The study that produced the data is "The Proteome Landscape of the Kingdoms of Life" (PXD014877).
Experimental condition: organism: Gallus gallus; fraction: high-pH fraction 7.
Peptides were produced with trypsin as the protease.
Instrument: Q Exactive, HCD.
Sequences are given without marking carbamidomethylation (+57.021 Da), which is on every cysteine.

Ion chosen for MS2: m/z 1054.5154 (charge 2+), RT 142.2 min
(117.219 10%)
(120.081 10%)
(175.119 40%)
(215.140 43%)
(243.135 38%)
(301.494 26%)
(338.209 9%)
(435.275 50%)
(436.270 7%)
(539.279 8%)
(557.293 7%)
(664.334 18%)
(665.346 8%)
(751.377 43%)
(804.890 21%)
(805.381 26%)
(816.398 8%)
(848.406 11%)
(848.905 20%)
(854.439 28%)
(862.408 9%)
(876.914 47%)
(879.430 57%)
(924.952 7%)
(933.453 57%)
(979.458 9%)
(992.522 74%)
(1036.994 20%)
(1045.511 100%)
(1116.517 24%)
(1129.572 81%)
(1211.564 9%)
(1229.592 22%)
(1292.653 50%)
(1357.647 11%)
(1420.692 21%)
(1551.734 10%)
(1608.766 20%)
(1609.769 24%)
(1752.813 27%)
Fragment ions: 175.119 y1, 435.275 y3, 664.334 y5, 751.377 y6, 879.430 y7, 992.522 y8, 1129.572 y9, 1292.653 y10, 1420.692 y11, 1551.734 y12, 1608.766 y13, 804.890 y13^2+, 848.406 y14^2+, 1752.813 y15, 876.914 y15^2+, 933.453 y16^2+, 243.135 b2, 557.293 b6, 816.398 b8, 979.458 b9, 1116.517 b10, 1229.592 b11, 1357.647 b12, 862.408 y7-NH3, 924.952 y16-NH3^2+, 338.209 b3-H2O, 539.279 b6-H2O, 1211.564 b11-H2O, 215.140 a2, 1045.511 precursor-H2O^2+, 120.081 imm. F, 848.905 y14^2+ M+1, 1609.769 y13 M+1
Peptide call: EILGSGMQYHLQSNDFLR
Posterior probability: 99%
Calculated monoisotopic mass: 2107.0157 Da | Precursor error: +0.3 ppm | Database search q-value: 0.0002